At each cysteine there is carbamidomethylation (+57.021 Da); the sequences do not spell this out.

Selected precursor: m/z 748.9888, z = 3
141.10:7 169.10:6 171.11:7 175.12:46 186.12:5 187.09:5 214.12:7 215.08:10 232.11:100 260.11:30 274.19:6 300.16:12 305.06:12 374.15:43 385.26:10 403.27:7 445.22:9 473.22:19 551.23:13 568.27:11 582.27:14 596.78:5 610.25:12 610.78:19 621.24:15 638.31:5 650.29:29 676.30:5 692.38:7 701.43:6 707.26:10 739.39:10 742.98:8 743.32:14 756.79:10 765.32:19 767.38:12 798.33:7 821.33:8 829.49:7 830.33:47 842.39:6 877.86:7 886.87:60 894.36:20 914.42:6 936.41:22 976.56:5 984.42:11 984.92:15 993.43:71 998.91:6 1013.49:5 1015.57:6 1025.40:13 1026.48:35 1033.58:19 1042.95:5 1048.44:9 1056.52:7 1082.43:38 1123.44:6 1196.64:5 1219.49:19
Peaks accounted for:
175.12  y1 +R
551.23  y4 +TCD
650.29  y5 +V
765.32  y6 +D
894.36  y7 +E
1025.40  y8 +M
1082.43  y9 +G
1219.49  y10 +H
610.25  y10++
707.26  y12++ +GD(+21.98)
756.79  y13++ +V
830.33  y14++ +F
886.87  y15++ +I
936.41  y16++ +V
993.43  y17++ +N
1042.95  y18++ +V
260.11  b2 +CV
374.15  b3 +N
473.22  b4 +V
1026.48  b9
582.27  b10++ +H
610.78  b11++ +G
676.30  b12++ +M
798.33  b14++ +ED
821.33  y14-H2O++
877.86  y15-H2O++
984.42  y17-H2O++
984.92  y17-NH3++
232.11  a2
445.22  a4
742.98  precursor-H2O+++
743.32  precursor-NH3+++
186.12  internal-VN-CO
214.12  internal-VN
Hits:
1. CVNVIFVGDHGMEDVTCDR, carrying a sodium ion in place of a proton (+21.982 Da) at an undetermined site (0.90)
Observed mass: 2243.945 Da

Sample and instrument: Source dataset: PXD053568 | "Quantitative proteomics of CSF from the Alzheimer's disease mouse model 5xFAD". Sample from Mus musculus. Experimental condition: material: cerebrospinal fluid. The sample was digested using trypsin. Spectra were acquired by HCD fragmentation; the instrument was Q Exactive HF.